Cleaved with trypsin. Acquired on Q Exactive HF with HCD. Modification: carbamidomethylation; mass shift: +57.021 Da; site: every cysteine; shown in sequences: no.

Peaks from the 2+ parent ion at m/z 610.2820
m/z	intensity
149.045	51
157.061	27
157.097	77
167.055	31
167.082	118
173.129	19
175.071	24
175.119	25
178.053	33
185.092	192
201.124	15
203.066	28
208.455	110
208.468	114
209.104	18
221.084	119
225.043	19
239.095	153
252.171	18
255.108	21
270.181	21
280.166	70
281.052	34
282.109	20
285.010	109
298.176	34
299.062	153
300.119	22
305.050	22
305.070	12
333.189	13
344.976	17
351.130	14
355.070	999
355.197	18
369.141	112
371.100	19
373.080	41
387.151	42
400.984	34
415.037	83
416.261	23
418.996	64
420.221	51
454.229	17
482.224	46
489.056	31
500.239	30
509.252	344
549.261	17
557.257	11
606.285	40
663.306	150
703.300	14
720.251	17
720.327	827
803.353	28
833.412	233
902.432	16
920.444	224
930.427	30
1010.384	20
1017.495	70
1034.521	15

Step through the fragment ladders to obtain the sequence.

The precursor ion (m/z 610.2820, charge 2+) has a neutral mass of 1218.549 Da.

y series, C-terminal end first, starting from the mass of water plus a proton (19.018):
y1 175.119: +156.101 = R
y3 333.189: +158.070 = tentatively A + S, or G + T, order unknown
y4 420.221: +87.032 = S
y5 549.261: +129.040 = E
y6 606.285: +57.024 = G
y7 663.306: +57.021 = G
y8 720.327: +57.021 = G
y9 833.412: +113.085 = L/I
y10 920.444: +87.032 = S
y11 1017.495: +97.051 = P
Last y ion to whole peptide (MH+): 202.06 = tentatively A + M, or D + S, order unknown

b ladder as read from the N-terminus, with a proton (1.007) as the base:
b2 203.066: +202.059 = tentatively A + M, or D + S, order unknown
b3 300.119: +97.053 = P
b4 387.151: +87.032 = S
b5 500.239: +113.088 = L/I
b6 557.257: +57.018 = G

From these steps alone: [gap 202.059]PSLGGGES[gap 158.070]R. Read L as L or I.

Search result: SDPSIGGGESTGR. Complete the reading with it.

- SD: calculated 202.059, observed 202.059
- TG: calculated 158.069, observed 158.070
The whole peptide comes to 1218.548 Da, against 1218.549 measured.

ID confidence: 0.99
What each peak is: y1 = 175.119, y3 = 333.189, y4 = 420.221, y5 = 549.261, y6 = 606.285, y7 = 663.306, y8 = 720.327, y9 = 833.412, y10 = 920.444, y11 = 1017.495, y11++ = 509.252, b2 = 203.066, b3 = 300.119, b4 = 387.151, b5 = 500.239, b6 = 557.257, y8-NH3 = 703.300, y10-H2O = 902.432, b3-H2O = 282.109, b4-H2O = 369.141, b5-H2O = 482.224, a2 = 175.071, internal-PS-CO = 157.097, internal-PS-H2O = 167.082, internal-SI-CO = 173.129, internal-PS = 185.092, internal-SI = 201.124, internal-PSI-H2O = 280.166, internal-PSI = 298.176, internal-PSIG = 355.197